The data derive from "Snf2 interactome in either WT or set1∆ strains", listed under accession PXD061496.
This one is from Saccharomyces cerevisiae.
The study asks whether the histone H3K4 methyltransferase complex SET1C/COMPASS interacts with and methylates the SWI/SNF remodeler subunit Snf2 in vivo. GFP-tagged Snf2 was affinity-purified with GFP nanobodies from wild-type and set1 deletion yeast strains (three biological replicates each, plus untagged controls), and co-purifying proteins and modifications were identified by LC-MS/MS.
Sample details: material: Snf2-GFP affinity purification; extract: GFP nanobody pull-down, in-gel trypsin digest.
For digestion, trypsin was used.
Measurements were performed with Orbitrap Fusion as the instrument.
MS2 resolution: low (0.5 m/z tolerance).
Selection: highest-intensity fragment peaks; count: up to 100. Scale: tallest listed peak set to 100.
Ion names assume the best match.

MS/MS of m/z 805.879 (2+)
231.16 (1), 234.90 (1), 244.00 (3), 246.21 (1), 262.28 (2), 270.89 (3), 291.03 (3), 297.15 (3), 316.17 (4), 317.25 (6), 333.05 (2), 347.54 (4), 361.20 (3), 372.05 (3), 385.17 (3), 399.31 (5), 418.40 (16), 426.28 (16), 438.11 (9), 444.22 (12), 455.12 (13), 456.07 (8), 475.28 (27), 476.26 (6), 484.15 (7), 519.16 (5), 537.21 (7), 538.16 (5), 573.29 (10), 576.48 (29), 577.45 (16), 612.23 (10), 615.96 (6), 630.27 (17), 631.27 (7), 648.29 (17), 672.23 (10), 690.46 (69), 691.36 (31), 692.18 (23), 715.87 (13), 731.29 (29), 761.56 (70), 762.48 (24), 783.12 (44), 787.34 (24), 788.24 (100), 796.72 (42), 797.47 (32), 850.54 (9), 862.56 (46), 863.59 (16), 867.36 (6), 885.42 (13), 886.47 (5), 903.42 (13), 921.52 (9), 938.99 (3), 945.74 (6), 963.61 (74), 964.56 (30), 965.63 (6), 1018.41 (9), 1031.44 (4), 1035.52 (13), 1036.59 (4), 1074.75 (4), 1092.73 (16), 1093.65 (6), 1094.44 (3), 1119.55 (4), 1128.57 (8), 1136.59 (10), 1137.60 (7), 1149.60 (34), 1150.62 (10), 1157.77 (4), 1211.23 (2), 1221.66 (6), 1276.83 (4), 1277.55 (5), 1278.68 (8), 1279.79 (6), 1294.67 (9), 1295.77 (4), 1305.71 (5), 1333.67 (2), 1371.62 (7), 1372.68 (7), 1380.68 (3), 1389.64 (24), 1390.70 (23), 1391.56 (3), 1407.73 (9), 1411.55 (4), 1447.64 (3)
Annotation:
- 317.25: y3
- 418.40: y4
- 475.28: y5
- 576.48: y6
- 690.46: y7
- 761.56: y8
- 862.56: y9
- 963.61: y10
- 1092.73: y11
- 1278.68: y12
- 519.16: b5
- 648.29: b6
- 850.54: b8
- 921.52: b9
- 1035.52: b10
- 1136.59: b11
- 1294.67: b13
- 1407.73: b14
- 630.27: b6-H2O
- 731.29: b7-H2O
- 903.42: b9-H2O
- 1018.41: b10-NH3
- 1119.55: b11-NH3
- 1277.55: b13-NH3
- 1389.64: b14-H2O
- 1447.64: b15-NH3
- 796.72: p-H2O(2+)
- 476.26: y5 iso1
- 631.27: b6-H2O iso1
- 691.36: y7 iso1
- 863.59: y9 iso1
- 964.56: y10 iso1
- 1036.59: b10 iso1
- 1093.65: y11 iso1
- 1137.60: b11 iso1
- 1279.79: y12 iso1
- 1295.77: b13 iso1
Candidates, best first:
- SGSTE(cam)ETTANTGTIGK [40%]
- SGSTEE(cam)TTANTGTIGK [25%]
- (cam)-SGSTEETTANTGTIGK [10%]
Measured neutral mass: 1609.743 Da